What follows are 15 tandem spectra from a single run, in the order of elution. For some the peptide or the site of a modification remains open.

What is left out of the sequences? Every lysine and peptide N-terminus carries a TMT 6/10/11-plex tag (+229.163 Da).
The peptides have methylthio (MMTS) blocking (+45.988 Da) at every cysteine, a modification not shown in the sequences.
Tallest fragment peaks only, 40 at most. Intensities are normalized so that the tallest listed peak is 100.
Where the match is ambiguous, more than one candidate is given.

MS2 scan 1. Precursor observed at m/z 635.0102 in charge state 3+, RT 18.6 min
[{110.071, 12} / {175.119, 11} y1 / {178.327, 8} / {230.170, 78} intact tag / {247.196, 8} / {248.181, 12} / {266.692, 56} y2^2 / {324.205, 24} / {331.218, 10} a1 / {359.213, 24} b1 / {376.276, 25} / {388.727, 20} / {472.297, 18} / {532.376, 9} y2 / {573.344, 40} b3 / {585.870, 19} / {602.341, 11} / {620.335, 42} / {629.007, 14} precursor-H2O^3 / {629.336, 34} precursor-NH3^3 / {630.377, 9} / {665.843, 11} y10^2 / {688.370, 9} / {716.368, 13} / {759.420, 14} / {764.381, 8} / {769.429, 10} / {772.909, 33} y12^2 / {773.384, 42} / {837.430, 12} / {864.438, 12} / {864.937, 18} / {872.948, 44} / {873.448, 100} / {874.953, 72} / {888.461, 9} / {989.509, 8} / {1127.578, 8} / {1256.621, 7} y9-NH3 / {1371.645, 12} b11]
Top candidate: ETIGVGSYSVCKR 0.40
Observed mass: 1902.009 Da

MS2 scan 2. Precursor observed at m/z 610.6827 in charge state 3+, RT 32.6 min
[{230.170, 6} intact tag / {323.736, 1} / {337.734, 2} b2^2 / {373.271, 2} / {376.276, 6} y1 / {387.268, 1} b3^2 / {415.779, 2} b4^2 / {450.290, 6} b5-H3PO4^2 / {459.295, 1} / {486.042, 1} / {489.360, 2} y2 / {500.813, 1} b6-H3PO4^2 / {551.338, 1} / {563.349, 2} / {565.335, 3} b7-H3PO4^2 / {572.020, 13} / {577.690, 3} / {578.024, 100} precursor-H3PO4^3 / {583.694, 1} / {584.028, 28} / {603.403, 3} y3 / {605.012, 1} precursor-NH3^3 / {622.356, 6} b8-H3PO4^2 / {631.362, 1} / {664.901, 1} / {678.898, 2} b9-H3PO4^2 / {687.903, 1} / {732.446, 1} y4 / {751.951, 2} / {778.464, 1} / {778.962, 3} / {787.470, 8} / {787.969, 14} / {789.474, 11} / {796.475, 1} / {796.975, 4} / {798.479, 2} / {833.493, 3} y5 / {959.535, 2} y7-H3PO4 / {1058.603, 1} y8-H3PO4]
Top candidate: SKVGS[Phospho]TENIK 0.95
Modifications: phosphorylation on S5 | Species: Mus musculus | Observed mass: 1829.026 Da

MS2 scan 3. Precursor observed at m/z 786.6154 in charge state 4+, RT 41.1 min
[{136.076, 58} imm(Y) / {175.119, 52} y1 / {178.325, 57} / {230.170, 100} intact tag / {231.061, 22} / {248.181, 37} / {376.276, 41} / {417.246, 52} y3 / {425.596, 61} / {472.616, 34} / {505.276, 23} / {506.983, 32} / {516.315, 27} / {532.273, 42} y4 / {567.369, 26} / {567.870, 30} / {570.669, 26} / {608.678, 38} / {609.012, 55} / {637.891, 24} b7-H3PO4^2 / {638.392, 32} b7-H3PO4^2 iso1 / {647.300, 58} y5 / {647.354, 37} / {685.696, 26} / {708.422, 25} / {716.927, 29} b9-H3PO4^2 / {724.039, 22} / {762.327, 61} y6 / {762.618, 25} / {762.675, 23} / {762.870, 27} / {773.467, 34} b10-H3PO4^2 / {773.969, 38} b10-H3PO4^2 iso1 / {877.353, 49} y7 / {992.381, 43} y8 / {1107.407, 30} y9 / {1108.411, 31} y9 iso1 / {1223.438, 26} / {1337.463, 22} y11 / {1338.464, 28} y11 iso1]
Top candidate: RPHKS[Phospho]LDGTLYDDDDDDDDIER 0.85
Modifications: phosphorylation on S5 | Observed mass: 3142.432 Da

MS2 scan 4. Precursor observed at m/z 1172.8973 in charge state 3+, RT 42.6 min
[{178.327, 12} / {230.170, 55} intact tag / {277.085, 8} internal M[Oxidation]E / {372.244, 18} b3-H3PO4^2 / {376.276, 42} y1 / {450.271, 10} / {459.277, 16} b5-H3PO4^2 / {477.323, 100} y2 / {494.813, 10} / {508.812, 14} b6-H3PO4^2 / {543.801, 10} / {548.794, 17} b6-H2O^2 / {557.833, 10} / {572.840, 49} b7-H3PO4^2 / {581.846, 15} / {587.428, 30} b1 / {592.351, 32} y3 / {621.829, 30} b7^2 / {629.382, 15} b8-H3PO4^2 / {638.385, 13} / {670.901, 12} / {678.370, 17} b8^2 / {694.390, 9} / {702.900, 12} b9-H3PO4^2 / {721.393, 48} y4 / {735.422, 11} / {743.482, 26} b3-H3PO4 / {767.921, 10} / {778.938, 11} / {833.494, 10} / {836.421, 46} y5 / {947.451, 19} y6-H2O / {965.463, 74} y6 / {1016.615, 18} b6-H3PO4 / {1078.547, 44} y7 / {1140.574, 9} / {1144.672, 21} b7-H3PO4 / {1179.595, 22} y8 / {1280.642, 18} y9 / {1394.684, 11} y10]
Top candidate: KSS[Phospho]SSVQLM[Oxidation]ESSESTNTTIEDEDTK 0.55 / KS[Phospho]SSSVQLM[Oxidation]ESSESTNTTIEDEDTK 0.30 / KSSSS[Phospho]VQLM[Oxidation]ESSESTNTTIEDEDTK 0.10
Species: Mus musculus | Observed mass: 3515.670 Da

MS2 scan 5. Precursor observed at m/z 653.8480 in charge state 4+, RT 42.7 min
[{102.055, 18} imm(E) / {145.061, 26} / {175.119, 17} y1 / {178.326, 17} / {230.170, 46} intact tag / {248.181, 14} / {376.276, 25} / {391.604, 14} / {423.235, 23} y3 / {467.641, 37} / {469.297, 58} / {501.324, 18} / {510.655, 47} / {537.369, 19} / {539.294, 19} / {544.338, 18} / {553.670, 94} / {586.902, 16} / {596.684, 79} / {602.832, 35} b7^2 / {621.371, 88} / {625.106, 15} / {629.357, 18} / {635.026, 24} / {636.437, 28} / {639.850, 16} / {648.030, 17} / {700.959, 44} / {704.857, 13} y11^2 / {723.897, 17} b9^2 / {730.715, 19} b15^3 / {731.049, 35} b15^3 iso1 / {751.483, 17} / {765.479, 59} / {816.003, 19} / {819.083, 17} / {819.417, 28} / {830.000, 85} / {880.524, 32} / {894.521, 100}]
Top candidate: KGESQTDIEITREEDFTR 0.50
Observed mass: 2611.363 Da

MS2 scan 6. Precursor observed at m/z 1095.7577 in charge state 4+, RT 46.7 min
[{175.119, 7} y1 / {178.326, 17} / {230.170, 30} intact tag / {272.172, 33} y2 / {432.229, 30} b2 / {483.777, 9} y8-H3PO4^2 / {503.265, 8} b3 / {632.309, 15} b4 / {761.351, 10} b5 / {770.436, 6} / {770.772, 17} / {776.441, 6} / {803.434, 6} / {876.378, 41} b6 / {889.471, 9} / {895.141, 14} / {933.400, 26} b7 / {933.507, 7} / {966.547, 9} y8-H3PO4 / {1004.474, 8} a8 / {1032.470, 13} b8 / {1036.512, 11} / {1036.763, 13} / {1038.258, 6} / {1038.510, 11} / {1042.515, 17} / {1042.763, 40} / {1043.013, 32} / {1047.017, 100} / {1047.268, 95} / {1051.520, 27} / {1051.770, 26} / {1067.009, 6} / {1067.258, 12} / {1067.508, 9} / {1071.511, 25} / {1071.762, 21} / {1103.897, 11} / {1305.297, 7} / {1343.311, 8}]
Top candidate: SDAEEDGVTGS[Phospho]QDEEDSKPKAEEDEILNRS[Phospho]PR 0.40 / SDAEEDGVTGSQDEEDS[Phospho]KPKAEEDEILNRS[Phospho]PR 0.35 / SDAEEDGVT[Phospho]GSQDEEDSKPKAEEDEILNRS[Phospho]PR 0.15
Species: Mus musculus | Observed mass: 4379.002 Da

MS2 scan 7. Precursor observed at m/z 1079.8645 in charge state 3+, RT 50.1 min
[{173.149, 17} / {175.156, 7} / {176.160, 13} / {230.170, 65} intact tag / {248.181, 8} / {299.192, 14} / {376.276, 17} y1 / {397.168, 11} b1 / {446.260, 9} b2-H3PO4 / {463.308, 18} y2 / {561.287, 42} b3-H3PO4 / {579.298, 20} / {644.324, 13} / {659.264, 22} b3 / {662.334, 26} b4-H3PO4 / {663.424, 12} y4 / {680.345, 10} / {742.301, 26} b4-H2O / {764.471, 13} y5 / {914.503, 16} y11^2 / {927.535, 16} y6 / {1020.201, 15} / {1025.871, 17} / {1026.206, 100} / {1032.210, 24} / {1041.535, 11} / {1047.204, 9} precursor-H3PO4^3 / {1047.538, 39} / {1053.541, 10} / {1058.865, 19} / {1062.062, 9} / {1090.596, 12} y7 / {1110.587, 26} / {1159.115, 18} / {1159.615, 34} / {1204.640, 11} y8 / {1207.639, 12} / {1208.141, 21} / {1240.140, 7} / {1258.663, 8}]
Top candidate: S[Phospho]FDTPPPPM[Oxidation]DEKHNYYTSISK 0.99
Modifications: phosphorylation on S1 and oxidation on M9 | Species: Mus musculus | Observed mass: 3236.572 Da

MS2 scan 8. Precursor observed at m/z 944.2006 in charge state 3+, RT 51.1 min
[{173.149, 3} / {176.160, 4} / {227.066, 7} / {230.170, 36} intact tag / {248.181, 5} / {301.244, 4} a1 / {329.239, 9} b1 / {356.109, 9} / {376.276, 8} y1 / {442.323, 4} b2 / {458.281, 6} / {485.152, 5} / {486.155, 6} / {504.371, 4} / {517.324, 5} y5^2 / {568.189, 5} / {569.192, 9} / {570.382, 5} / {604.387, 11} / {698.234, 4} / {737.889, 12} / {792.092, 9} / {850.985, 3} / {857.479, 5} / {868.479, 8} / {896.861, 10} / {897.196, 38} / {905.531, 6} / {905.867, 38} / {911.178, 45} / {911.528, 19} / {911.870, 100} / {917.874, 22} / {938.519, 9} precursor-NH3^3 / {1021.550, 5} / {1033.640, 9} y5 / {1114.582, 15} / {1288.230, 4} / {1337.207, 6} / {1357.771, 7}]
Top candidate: VIS[Phospho]SIEQKTSADGNEKK 0.40 / VISS[Phospho]IEQKTSADGNEKK 0.30 / VISSIEQKTS[Phospho]ADGNEKK 0.10 / VISSIEQKT[Phospho]SADGNEKK 0.05
Species: Mus musculus | Observed mass: 2829.580 Da

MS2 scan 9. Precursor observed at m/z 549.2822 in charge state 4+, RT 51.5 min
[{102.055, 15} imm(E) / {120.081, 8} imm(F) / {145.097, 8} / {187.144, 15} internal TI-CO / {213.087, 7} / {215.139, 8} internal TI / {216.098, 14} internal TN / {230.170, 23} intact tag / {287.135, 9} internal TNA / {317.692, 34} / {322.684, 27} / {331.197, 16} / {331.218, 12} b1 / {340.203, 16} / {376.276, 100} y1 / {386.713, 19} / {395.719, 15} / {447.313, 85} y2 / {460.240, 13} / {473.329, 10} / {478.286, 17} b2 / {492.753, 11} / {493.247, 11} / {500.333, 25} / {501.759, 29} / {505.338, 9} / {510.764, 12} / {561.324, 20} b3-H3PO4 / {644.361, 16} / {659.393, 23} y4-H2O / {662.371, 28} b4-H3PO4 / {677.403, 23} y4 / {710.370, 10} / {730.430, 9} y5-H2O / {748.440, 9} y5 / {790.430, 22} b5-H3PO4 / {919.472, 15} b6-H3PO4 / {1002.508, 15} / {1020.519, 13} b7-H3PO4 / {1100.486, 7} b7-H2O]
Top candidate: TFT[Phospho]TQETITNAETAK 0.80 / TFTT[Phospho]QETITNAETAK 0.20
Observed mass: 2193.100 Da

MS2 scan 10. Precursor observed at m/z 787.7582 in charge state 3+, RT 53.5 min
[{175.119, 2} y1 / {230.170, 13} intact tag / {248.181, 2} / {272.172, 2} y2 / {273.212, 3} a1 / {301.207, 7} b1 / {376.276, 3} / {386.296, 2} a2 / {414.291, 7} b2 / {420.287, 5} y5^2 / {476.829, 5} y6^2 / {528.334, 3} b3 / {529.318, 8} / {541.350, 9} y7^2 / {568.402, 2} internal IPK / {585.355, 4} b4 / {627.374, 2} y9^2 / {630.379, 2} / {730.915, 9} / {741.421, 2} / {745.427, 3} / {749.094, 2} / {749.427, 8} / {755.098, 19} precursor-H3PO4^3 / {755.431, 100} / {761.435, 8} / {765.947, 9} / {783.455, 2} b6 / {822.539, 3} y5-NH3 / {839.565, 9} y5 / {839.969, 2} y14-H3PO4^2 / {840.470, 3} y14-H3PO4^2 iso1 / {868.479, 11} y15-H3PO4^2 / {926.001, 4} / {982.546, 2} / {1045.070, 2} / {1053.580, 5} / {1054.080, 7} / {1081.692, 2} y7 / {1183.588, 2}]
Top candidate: AINGPTSAS[Phospho]GDEIPKLPR 0.50 / AINGPTS[Phospho]ASGDEIPKLPR 0.50
Species: Mus musculus | Observed mass: 2360.253 Da

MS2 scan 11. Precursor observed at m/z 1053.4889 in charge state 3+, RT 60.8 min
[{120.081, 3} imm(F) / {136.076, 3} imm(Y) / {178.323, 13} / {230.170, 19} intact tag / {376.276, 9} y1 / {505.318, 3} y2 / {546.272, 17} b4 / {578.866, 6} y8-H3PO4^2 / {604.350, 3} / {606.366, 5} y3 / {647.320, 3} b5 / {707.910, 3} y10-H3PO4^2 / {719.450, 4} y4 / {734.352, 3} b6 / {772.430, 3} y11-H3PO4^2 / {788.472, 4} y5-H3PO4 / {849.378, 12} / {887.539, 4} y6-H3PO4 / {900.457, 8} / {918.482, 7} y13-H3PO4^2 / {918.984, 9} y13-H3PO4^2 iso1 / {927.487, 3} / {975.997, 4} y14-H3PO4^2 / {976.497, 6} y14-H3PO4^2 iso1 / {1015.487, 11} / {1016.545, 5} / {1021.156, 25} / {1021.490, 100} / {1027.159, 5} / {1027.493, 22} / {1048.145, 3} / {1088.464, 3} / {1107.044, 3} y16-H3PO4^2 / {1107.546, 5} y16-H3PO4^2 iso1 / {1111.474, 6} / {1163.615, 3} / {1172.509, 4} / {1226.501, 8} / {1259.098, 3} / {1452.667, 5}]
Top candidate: GSGDTSNFDDYEEEEIRVS[Phospho]ITEK 0.99
Modifications: phosphorylation on S19 | Species: Mus musculus | Observed mass: 3157.445 Da

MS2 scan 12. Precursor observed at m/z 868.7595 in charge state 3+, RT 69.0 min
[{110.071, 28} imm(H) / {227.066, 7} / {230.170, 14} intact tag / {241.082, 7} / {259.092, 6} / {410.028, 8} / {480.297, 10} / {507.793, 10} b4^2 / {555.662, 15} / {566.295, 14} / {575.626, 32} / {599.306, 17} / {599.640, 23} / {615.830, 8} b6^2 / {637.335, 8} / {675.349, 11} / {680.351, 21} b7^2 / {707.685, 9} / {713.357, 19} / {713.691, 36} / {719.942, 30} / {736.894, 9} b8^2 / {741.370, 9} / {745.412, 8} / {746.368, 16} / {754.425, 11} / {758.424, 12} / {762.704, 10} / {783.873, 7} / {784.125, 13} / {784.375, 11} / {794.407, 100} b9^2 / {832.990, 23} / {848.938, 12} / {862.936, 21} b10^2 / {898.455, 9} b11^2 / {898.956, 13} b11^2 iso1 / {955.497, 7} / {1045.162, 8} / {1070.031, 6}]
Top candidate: Y[Phospho]KAISEELDHALNDM[Oxidation]TSI 0.85
Modifications: phosphorylation on Y1 and oxidation on M15 | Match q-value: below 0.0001 | Species: Mus musculus | Observed mass: 2603.257 Da

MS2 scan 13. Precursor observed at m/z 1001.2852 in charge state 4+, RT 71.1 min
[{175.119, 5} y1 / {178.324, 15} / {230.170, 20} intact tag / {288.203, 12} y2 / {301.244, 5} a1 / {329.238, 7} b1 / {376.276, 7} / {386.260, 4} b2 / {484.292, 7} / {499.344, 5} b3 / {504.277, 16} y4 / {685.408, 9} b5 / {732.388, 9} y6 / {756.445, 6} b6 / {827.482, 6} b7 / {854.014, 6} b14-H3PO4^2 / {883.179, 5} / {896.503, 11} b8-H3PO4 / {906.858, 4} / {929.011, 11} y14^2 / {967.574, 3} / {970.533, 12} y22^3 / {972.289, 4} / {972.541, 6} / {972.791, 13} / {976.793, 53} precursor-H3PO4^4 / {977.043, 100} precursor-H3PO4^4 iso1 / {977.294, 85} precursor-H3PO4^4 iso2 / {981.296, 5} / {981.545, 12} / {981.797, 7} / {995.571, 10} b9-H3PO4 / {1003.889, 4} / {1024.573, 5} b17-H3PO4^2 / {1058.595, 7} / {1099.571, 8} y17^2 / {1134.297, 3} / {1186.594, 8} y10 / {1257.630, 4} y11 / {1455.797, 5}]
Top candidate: VGLGEAAS[Phospho]VPGTVKPEDKLEAPELDLDSELR 0.85 / VGLGEAASVPGT[Phospho]VKPEDKLEAPELDLDSELR 0.10
Modifications: phosphorylation on S8 | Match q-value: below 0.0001 | Species: Mus musculus | Observed mass: 4001.112 Da

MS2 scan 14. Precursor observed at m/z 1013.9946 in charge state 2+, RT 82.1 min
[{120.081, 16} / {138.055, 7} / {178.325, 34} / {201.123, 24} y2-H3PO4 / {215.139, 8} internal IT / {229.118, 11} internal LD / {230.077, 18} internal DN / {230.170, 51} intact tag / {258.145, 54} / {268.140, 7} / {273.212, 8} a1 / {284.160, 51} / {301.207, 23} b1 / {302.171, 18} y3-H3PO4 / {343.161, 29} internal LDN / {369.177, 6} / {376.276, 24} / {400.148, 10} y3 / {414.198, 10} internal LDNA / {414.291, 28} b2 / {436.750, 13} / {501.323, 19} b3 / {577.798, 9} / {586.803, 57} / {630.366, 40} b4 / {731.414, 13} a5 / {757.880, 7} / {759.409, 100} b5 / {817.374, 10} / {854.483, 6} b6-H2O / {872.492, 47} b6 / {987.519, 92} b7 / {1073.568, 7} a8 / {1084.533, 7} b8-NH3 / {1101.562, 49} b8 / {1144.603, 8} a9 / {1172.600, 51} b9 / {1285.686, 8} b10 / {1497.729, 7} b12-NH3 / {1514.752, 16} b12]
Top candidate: AISEELDNALNDITS[Phospho]L 0.70 / AISEELDNALNDIT[Phospho]SL 0.25
Species: Mus musculus | Observed mass: 2025.975 Da

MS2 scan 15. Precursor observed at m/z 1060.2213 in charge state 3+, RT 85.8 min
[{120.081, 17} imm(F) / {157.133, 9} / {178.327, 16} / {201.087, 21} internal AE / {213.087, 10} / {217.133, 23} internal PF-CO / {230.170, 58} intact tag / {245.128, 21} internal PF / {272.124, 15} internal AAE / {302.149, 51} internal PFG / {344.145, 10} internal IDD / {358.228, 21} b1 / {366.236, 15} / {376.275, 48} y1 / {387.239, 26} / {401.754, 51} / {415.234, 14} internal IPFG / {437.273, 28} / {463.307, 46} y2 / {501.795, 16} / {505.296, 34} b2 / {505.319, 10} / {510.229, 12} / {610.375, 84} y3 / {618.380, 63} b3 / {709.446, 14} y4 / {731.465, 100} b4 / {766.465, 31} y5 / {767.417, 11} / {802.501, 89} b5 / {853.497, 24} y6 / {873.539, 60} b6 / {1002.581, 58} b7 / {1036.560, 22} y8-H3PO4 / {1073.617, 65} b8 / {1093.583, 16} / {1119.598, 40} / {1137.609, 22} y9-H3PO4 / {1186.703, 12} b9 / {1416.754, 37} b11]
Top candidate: QFLLAAEAIDDIPFGITS[Phospho]NSGVFSK 0.90 / QFLLAAEAIDDIPFGITSNS[Phospho]GVFSK 0.05
Modifications: phosphorylation on S18 | Species: Mus musculus | Observed mass: 3177.642 Da

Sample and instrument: The analysed material came from Mus musculus. Sample conditions: strain: C57BL/6J; material: quadriceps muscle; extract: TiO2 phosphopeptide enrichment (acetyl-lysine flow-through); sex: male; mixed groups: young, aged, aged + Corylin, pooled reference. Enzymatic digestion was performed using trypsin. For these measurements the instrument was Orbitrap Fusion Lumos.